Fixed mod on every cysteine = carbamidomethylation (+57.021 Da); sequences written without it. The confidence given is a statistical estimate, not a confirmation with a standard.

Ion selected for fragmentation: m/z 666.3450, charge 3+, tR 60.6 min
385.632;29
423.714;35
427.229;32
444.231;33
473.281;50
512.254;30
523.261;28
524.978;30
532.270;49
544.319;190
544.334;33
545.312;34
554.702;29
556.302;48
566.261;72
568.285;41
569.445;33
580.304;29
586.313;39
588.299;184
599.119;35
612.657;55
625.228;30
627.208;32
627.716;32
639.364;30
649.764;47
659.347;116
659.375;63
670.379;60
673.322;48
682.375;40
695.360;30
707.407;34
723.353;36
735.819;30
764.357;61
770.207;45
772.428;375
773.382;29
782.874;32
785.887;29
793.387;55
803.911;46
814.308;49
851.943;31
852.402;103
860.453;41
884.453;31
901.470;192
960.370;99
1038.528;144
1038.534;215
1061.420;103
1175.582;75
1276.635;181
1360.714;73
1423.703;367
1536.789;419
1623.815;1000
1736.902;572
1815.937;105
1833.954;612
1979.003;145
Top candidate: YPLSIFTHHELDAQVAR
Match confidence: 99%
Matched intensity: 67%
Cleavages seen: 13 of 16
Observed mass: 1996.013 Da
Residues the ladder does not order: Q14-R17
Annotation:
473.281	y4
544.319	y5 +A
659.347	y6 +D
772.428	y7 +L
901.470	y8 +E
1038.534	y9 +H
1175.582	y10 +H
588.299	y10++
1276.635	y11 +T
1423.703	y12 +F
1536.789	y13 +I
1623.815	y14 +S
1736.902	y15 +L
1833.954	y16 +P
1815.937	y16-H2O
659.375	int PLSIFT

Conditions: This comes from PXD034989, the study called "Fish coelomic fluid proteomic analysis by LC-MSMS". The digesting enzyme was trypsin. Spectra were acquired on timsTOF Pro.